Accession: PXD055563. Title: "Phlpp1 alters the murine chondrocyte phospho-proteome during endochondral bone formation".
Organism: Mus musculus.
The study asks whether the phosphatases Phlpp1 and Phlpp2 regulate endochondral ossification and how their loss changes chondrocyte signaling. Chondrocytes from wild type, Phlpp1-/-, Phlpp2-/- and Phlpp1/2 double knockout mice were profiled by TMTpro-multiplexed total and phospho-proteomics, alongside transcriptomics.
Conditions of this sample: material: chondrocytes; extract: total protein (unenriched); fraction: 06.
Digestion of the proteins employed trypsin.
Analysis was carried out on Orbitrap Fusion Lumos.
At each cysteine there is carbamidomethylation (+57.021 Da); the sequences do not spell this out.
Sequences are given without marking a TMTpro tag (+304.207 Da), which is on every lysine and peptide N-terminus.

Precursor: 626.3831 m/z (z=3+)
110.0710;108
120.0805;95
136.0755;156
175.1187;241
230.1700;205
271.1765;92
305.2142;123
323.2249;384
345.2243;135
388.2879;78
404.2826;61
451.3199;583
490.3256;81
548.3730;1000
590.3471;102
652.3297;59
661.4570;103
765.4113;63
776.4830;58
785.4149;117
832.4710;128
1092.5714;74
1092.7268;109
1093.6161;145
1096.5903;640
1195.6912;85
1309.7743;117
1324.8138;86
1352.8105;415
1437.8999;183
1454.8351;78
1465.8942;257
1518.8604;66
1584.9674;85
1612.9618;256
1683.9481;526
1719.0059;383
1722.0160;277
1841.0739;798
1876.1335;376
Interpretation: KELIPAEEALR
Est. probability: 90%
Modifications: only the fixed ones; Mass error: -0.2 ppm; Explained intensity: 9%; Backbone bonds with an ion: 3 of 10; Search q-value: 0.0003; From protein: Plectin (Plec, Q9QXS1); Location: 3932-3942; Species: Mus musculus; Observed mass: 1876.127 Da; Residues whose order the peaks leave open: K1-L3, P5-L10
Explained peaks: 175.1187 (y1+) | 305.2142 (intact tag) | 785.4149 (y7+) | 1092.7268 (b4+) | 271.1765 (y2-NH3+) | 490.3256 (b3++)